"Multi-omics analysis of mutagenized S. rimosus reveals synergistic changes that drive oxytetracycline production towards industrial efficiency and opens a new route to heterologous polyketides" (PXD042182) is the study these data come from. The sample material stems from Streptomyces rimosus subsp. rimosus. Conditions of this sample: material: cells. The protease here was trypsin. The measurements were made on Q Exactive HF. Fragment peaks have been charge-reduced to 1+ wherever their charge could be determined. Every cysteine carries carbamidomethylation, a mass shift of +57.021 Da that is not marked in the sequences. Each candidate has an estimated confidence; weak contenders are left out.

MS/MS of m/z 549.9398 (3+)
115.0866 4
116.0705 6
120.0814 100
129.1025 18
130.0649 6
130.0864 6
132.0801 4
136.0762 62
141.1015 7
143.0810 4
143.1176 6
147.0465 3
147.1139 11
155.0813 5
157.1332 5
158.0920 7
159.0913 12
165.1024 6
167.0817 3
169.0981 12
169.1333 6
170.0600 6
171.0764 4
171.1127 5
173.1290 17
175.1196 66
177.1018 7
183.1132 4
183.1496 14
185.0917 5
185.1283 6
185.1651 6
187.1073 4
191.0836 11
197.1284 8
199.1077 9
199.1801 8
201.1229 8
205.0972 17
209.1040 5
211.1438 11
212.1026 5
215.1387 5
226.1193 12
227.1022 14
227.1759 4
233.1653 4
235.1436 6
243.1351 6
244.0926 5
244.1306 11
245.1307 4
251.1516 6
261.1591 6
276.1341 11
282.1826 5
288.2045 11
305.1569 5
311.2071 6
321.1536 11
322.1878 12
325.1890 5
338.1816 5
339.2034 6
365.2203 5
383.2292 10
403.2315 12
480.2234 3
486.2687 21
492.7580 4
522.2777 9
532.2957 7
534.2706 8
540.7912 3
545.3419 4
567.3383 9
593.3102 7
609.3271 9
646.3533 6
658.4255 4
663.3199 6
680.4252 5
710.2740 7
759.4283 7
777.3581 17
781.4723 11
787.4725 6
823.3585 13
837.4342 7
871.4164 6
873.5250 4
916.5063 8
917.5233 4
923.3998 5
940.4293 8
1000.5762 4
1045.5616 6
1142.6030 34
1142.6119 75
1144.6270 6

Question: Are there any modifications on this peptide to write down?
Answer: No, none to report.

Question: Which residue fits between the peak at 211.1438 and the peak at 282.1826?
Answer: The gap comes to 71.0388. The residue that fits is alanine (A), residue mass 71.0371.

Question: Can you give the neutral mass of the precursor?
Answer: 1646.798 Da, where the mass equals 3 times (m/z − 1.00728).

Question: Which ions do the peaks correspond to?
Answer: y1 175.12; y3 403.23; y4 534.27; y5 663.32; y6 777.36; y7 940.43; b2 211.14; b3 282.18; b4 383.23; b6 609.33; y1-17 158.09; y7-17 923.40; b4-18 365.22; a2 183.15; imm Y 136.08

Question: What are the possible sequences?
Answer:
- PIATPEVYNEMLDR (almost certain)

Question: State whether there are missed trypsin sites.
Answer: There are none.

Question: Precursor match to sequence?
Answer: The error is +0.1 ppm, given a calculated m/z of 549.9397.

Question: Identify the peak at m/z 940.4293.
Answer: At m/z 940.4293: y7, corresponding to the last 7 residues (YNEMLDR), charge 1+.